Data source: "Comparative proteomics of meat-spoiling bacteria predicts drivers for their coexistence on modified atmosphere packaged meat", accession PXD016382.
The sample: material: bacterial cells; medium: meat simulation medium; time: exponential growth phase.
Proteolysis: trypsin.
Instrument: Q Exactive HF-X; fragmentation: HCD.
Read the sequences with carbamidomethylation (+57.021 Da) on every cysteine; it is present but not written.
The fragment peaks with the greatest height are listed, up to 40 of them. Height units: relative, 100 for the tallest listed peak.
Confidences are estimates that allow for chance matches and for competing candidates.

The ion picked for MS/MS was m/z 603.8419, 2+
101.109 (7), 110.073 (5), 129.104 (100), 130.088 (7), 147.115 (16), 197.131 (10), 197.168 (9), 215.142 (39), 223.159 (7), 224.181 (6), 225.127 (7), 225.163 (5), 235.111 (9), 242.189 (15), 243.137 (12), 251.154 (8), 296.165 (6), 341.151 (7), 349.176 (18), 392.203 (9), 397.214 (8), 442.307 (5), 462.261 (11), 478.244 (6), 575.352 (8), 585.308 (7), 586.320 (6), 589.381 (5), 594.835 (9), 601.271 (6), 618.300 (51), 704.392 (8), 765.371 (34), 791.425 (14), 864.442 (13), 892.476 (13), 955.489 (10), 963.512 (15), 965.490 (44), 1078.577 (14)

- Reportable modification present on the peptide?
  No modification to report.

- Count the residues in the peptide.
  10 residues long.

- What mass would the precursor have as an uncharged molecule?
  First m/z − 1.00728, then × 2: 1205.669 Da.

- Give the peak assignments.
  {"y(1) +K": 147.115, "y(3) +NM": 392.203, "y(5) +PE": 618.300, "y(6) +F": 765.371, "y(7) +V": 864.442, "y(8) +T": 965.490, "y(9) +L": 1078.577, "b(2) +KL": 242.189, "b(4) +TV": 442.307, "b(5) +F": 589.381, "y(1)-H2O": 129.104, "y(1)-NH3": 130.088, "y(5)-NH3": 601.271, "b(2)-H2O": 224.181, "b(2)-NH3": 225.163, "a(1)": 101.109, "precursor-H2O 2+": 594.835, "internal-LT-H2O": 197.131, "internal-LT": 215.142, "internal-PEN": 341.151}

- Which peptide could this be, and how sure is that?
  KLTVFPENMK
Certainty: very high
Probable second peptide in the scan: ELATSEIISDK/2 at m/z 603.33, with b(2) 243.137, y(3) 349.176, y(4) 462.261, y(5) 575.352, y(6) 704.392, y(7) 791.425, y(8) 892.476, y(9) 963.512